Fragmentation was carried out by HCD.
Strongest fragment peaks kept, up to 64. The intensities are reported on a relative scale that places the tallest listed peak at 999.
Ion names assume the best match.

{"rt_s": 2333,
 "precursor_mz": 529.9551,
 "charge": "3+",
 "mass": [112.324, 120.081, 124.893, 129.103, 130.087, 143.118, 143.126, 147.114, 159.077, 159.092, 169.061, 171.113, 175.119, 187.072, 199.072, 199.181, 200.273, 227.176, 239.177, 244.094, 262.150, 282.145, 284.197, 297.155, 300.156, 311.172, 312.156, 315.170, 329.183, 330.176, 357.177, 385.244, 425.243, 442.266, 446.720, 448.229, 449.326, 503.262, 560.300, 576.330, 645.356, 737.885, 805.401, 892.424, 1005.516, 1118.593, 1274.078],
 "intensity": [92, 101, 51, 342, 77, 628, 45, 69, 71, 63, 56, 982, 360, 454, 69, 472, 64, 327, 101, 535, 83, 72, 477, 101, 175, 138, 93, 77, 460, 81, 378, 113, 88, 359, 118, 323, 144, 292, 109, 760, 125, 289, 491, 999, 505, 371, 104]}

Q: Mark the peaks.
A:
  175.119 y1
  262.150 y2
  448.229 y3
  576.330 y4
  805.401 y7
  892.424 y8
  446.720 y8(2+)
  1005.516 y9
  503.262 y9(2+)
  1118.593 y10
  737.885 y14(2+)
  171.113 b2
  300.156 b3
  357.177 b4
  282.145 b3-18
  143.118 a2
  329.183 a4
  159.077 int GE-28
  169.061 int GE-18
  187.072 int GE
  199.181 int IL-28
  227.176 int IL
  244.094 int GEG
  284.197 int GIL
  159.092 immonium W

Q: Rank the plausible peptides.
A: LGEGILLSGGDKWSR (confidence 0.99)

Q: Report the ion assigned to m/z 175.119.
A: m/z 175.119 represents y1, namely the last residue (R), charge 1+.

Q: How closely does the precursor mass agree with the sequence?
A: The error is +1.1 ppm, given a calculated m/z of 529.9545.